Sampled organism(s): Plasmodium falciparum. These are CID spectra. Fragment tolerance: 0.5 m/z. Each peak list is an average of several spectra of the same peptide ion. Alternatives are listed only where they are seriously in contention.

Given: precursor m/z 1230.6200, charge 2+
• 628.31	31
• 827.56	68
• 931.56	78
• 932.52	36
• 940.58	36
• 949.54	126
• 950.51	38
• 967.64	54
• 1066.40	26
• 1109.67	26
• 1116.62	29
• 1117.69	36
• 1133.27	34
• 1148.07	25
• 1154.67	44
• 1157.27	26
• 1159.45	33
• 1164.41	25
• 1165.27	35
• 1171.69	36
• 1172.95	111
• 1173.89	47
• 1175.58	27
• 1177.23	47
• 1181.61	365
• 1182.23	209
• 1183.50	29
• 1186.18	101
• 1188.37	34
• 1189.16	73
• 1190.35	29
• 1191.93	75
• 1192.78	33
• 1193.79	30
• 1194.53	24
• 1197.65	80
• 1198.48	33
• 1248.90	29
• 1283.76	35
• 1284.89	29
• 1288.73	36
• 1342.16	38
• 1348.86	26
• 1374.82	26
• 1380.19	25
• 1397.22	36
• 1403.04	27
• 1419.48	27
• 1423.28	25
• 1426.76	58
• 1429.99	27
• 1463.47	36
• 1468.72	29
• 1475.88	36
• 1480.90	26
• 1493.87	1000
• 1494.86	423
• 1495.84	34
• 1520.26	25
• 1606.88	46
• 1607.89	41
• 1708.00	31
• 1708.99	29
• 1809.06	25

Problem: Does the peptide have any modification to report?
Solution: Yes, record carbamidomethylation on C4.

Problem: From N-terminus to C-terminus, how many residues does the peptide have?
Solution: 22 residues in total.

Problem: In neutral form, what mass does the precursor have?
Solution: Using (m/z − 1.00728) × 2, the mass is 2459.225 Da.

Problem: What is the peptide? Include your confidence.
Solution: VQTC[Carbamidomethyl]YTTIPIETLLAQGSYSSK (high, 99%)

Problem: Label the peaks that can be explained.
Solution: y6 (628.31) | y8 (827.56) | y9 (940.58) | y11 (1154.67) | y12 (1283.76) | y14 (1493.87) | y15 (1606.88) | y16 (1708.00) | y17 (1809.06) | b8 (967.64) | y14-18 (1475.88) | b8-18 (949.54) | b11-18 (1288.73) | y12 13C (1284.89) | y14 13C (1494.86) | y15 13C (1607.89) | y16 13C (1708.99)

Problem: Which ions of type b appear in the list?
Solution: b8.